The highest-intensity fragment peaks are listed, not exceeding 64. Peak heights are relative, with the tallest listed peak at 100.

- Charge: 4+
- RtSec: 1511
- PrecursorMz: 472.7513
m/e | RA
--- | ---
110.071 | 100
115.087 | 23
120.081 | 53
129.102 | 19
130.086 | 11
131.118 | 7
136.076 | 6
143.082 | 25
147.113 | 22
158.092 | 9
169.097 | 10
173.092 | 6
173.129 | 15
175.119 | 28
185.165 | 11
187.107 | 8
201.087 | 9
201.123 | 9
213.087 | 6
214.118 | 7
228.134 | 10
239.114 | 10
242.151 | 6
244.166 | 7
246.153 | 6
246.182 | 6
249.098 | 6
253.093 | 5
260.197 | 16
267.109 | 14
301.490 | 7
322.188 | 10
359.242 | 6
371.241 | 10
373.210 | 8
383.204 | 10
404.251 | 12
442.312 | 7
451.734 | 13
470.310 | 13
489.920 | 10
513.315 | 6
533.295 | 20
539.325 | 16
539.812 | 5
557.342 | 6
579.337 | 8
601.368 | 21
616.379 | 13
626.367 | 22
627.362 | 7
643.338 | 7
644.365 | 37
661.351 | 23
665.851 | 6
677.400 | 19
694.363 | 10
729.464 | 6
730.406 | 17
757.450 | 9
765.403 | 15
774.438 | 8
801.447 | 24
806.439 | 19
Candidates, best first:
#1 KQGFDLNVPGGEIDASLK - low, 60%
#2 something else - low, 40%
Identified fragments:
- b2-H2O++, 120.081
- y1-H2O, 129.102
- y1-NH3, 130.086
- y1, 147.113
- y4-NH3++, 201.123
- y2, 260.197
- b8++, 451.734
- y5, 533.295
Probably co-isolated: AAAEELLAR/2 at m/z 472.26, with b2 143.082, y1 175.119, b3 214.118, y3 359.242, y5 601.368, y6 730.406, y7 801.447

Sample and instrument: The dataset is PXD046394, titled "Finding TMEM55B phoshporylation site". The biological material was derived from Homo sapiens. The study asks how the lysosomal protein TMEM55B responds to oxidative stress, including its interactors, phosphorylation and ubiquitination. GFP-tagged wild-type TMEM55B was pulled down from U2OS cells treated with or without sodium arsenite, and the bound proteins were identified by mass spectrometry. Experimental condition: strain: U2OS; material: cells; genotype: TMEM55B wild type-GFP expression (adenovirus); treatment: sodium arsenite; dose: 300 µM; time: 2 h; extract: GFP pull-down, gel band, chymotrypsin digest. The spectra come from Orbitrap Fusion Lumos, and fragmentation was by HCD.